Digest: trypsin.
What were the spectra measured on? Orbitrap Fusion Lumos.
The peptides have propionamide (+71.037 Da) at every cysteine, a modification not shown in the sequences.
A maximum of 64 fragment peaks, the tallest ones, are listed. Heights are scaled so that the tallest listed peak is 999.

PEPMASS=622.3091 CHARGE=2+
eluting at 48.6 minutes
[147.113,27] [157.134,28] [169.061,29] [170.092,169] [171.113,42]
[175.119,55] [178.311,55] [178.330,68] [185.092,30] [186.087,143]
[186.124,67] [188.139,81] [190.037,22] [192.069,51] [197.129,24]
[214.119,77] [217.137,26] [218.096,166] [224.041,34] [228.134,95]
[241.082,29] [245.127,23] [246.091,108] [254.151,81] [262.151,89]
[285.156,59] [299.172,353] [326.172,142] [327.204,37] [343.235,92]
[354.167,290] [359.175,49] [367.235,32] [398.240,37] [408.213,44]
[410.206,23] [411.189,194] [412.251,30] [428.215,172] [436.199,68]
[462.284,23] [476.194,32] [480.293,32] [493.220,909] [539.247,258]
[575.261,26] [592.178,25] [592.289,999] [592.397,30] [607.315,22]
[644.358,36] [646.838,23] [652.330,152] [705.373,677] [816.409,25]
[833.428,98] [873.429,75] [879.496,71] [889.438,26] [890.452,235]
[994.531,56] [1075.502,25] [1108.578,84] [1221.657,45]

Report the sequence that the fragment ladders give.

Precursor: m/z 622.3091; charge: 2+; neutral mass: 1242.604 Da.

Here is the y series, read from the C-terminus and starting from water plus a proton (19.018):
y1 175.119: +156.101 = R
y2 262.151: +87.032 = S
y3 436.199: +174.048 = C(+71.04)
y4 493.220: +57.021 = G
y5 592.289: +99.069 = V
y6 705.373: +113.084 = L/I
y7 833.428: +128.055 = Q
y8 890.452: +57.024 = G
Remainder from the last y ion to MH+: 353.16 = an open gap

Reading from the N-terminal end, the b series starts at a proton (1.007):
b ion 241.082: +240.075 = an open gap
b ion 354.167: +113.085 = L/I
b ion 411.189: +57.022 = G
b ion 539.247: +128.058 = Q
b ion 652.330: +113.083 = L/I

Together the steps give <gap 240.075>LGQLVGCSR, with each open stretch written as its mass. L stands for leucine or isoleucine, which have the same mass.

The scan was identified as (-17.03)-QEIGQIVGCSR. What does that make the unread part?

240.075 = (-17.03)-QE (calculated 240.075)
The peptide's calculated mass is 1242.603 Da.

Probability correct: 0.99
Annotation:
| m/z | ion |
|---|---|
| 592.289 | y5 |
| 493.220 | y4 |
| 705.373 | y6 |
| 299.172 | int(IGQ) |
| 354.167 | b3 |
| 539.247 | b5 |
| 890.452 | y8 |
| 411.189 | b4 |
| 428.215 | int(EIGQ) |
| 652.330 | b6 |
| 186.087 | int(GQ) |
| 326.172 | a3 |
| 833.428 | y7 |
| 262.151 | y2 |
| 873.429 | y8-NH3 |
| 436.199 | y3 |
| 175.119 | y1 |
| 408.213 | y7-H2O(2+) |
| 171.113 | int(IG) |
| 398.240 | int(GQIV) |
| 476.194 | y4-NH3 |
| 241.082 | b2 |
| 575.261 | y5-NH3 |
| 816.409 | y7-NH3 |
| 245.127 | y2-NH3 |